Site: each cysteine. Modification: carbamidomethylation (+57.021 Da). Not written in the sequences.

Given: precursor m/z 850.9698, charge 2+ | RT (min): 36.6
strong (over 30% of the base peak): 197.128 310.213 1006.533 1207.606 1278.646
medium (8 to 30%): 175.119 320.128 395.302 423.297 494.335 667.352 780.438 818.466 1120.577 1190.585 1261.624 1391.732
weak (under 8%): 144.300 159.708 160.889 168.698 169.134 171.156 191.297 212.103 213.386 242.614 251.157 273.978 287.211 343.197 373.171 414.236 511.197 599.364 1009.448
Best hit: (+26)-IGLLASNPELYSNKR
Estimated confidence: 90%
Modified residues: an acetaldehyde adduct on the N-terminus
Monoisotopic mass: 1699.9257 Da
Explained intensity: 83%
Cleavages seen: 9 of 14
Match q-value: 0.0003
Protein: Probable alpha-L-glutamate ligase (Fjoh_2582, A5FGR6)
Position in protein: 165-179
Organism: Flavobacterium johnsoniae
Measured neutral mass: 1699.925 Da
Order taken from the database: I1-G2, P8-E9, Y11-K14
Annotation: 175.119 = y1 | 667.352 = y5 | 780.438 = y6 | 1006.533 = y8 | 1120.577 = y9 | 1207.606 = y10 | 1278.646 = y11 | 1391.732 = y12 | 197.128 = b2 | 310.213 = b3 | 423.297 = b4 | 494.335 = b5 | 1190.585 = y10-NH3 | 1261.624 = y11-NH3 | 169.134 = a2 | 395.302 = a4 | 212.103 = int. NP

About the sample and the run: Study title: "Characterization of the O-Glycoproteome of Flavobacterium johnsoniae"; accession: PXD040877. The sample originates from Flavobacterium johnsoniae UW101. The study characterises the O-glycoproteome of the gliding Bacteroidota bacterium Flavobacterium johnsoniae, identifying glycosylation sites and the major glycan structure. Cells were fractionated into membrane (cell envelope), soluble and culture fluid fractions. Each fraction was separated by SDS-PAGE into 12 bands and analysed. Conditions of this sample: strain: UW101; extract: SDS-PAGE gel bands, trypsin digest. The proteins had been digested by trypsin. Measured on Orbitrap Fusion Lumos.